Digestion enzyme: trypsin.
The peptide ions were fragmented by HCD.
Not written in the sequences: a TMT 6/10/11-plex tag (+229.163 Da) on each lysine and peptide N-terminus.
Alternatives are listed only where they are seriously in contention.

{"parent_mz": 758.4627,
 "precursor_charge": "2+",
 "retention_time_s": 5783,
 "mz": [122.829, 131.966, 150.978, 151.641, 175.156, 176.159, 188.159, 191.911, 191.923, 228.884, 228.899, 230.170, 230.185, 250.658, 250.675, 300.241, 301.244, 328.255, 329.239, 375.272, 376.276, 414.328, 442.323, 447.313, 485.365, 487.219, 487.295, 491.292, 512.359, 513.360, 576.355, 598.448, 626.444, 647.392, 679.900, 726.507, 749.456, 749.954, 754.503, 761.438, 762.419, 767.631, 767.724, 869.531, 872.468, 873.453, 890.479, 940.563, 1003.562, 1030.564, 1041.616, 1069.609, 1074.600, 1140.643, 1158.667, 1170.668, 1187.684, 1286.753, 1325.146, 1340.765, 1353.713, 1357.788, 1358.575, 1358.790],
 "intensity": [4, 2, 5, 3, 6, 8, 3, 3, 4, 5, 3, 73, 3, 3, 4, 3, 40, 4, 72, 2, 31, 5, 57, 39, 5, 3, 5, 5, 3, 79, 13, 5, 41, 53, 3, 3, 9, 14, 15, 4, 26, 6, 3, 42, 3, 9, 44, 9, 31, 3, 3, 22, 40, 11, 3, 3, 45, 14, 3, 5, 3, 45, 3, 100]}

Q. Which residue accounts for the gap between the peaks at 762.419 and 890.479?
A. The separation is 128.060, consistent with glutamine (Q) at residue mass 128.059.

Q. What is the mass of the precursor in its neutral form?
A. Taking the proton mass 1.00728 off the m/z and then multiplying by 2 gives 1514.911 Da.

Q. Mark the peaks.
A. {"y1": 376.28, "y2": 447.31, "y3": 576.36, "y4": 647.39, "y5": 762.42, "y6": 890.48, "y7": 1003.56, "y8": 1074.60, "y9": 1187.68, "b1": 329.24, "b2": 442.32, "b3": 513.36, "b4": 626.44, "b5": 754.50, "b6": 869.53, "b7": 940.56, "b8": 1069.61, "b9": 1140.64, "y6-H2O": 872.47, "y6-NH3": 873.45, "a1": 301.24, "a2": 414.33, "a3": 485.37, "a4": 598.45, "a5": 726.51, "a8": 1041.62, "precursor-H2O²⁺": 749.46, "precursor-NH3²⁺": 749.95, "whole tag": 230.17}

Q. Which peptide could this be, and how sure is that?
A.
1. VLAIQDAEAK (prob. 99%)

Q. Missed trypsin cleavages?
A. No missed sites.

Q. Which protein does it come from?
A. NlpC/P60 domain-containing protein (CYJ91_08745, A0AAP8J192), residues 67 to 76 (not unique: other genes encoding it, 3).